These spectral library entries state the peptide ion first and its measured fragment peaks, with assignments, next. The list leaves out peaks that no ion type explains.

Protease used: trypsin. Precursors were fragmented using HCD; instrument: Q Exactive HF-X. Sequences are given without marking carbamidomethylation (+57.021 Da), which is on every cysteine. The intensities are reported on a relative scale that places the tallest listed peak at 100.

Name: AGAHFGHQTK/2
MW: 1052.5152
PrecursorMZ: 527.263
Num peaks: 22
84.081 31 immonium K-17
101.071 30 a2
110.072 100 immonium H
129.066 23 b2
129.103 88 y1-18
130.087 28 y1-17
147.113 58 y1
248.160 63 y2
309.167 36 a4
337.163 52 b4
376.222 29 y3
403.682 35 b8^2
427.715 82 y7^2
454.209 29 b9^2
491.746 29 y9^2
513.276 25 y4
518.262 30 precursor-18^2
518.754 38 precursor-17^2
570.298 51 y5
678.311 29 b7
717.364 49 y6
806.376 31 b8
P(correct): 99%

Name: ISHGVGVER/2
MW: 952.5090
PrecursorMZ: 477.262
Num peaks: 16
86.097 16 immonium L/I
110.072 100 immonium H
167.093 5 internal HG-28
173.129 7 a2
175.119 14 y1
195.088 16 internal HG
225.099 16 internal SH
320.172 8 b3-18
338.182 6 b3
377.204 85 y7^2
420.720 42 y8^2
460.252 20 y4
468.258 17 precursor-18^2
559.322 11 y5
616.342 54 y6
753.404 8 y7
P(correct): 99%